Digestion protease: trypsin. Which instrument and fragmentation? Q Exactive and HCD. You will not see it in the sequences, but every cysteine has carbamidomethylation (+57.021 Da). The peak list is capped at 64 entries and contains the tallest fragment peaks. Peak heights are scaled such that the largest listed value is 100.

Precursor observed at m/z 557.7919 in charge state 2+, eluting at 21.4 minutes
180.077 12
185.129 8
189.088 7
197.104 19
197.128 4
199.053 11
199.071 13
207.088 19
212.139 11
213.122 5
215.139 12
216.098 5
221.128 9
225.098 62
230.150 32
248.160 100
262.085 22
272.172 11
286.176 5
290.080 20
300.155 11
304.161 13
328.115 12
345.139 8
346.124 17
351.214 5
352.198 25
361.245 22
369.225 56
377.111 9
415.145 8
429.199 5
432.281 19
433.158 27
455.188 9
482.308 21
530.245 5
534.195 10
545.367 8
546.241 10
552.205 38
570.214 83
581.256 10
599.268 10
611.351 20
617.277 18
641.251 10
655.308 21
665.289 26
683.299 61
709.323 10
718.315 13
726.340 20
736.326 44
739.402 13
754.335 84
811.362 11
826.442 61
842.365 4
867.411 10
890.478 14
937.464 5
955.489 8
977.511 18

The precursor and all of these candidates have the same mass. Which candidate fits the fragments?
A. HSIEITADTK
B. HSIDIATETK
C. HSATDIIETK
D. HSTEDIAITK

Best fit: D
A count of matched b and y ions gives 5 for A, 5 for B, 5 for C and 12 for D.

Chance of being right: 0.99
Fragment ions: 185.13 int. IA, 189.09 int. ST, 197.10 a2, 197.13 int. IT-H2O, 207.09 b2-H2O, 215.14 int. IT, 225.10 b2, 230.15 y2-H2O, 248.16 y2, 286.18 int. AIT, 300.16 int. DIA, 328.12 int. TED-H2O, 346.12 int. TED, 361.25 y3, 429.20 int. EDIA, 432.28 y4, 433.16 int. STED, 455.19 b4, 545.37 y5, 552.21 b5-H2O, 570.21 b5, 665.29 b6-H2O, 683.30 b6, 726.34 a7, 736.33 b7-H2O, 754.34 b7, 867.41 b8, 890.48 y8, 977.51 y9
Probable co-eluting peptide: CESQELPPR (2+), giving 272.17 y2, 290.08 b2, 369.23 y3, 377.11 b3, 482.31 y4, 611.35 y5, 826.44 y7, 955.49 y8